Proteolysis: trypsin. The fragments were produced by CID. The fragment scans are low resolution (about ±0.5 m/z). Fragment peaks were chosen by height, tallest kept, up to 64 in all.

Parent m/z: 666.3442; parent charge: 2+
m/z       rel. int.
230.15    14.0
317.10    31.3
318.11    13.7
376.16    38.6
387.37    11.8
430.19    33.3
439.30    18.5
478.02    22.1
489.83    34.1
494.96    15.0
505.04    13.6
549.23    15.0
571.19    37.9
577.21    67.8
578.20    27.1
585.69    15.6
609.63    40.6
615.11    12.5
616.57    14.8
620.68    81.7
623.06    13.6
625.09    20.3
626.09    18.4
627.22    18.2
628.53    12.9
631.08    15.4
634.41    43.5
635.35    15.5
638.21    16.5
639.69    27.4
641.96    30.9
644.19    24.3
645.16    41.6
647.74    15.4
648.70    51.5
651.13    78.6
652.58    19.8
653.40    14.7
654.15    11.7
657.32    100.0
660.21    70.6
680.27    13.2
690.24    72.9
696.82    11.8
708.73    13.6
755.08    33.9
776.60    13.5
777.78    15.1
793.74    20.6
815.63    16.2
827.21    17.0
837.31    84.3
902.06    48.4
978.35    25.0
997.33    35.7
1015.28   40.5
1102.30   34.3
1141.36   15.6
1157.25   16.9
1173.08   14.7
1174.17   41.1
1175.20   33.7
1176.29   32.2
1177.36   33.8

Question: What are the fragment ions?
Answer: y3 (494.96) | y4 (641.96) | y5 (755.08) | y6 (902.06) | y7 (1015.28) | b1 (317.10) | b2 (430.19) | b3 (577.21) | b4 (690.24) | b5 (837.31) | b6 (997.33) | b7 (1157.25) | y3-NH3 (478.02) | y4-NH3 (625.09) | a3 (549.23) | prec-H2O^2+ (657.32) | b3 iso1 (578.20)

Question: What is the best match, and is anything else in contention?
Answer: {"(+229.16)-SLFLFC(+57.02)C(+57.02)R": "99%"}

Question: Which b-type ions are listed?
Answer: b1, b2, b3, b4, b5, b6 and b7.

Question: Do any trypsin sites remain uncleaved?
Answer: No, none.

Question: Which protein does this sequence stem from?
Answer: Programmed cell death protein 2 (Pdcd2, P46718), residues 78 to 85; it is shared, with other genes numbering 1.

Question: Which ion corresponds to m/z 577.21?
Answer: m/z 577.21 is due to b3, that is, the first 3 residues (SLF), charge 1+.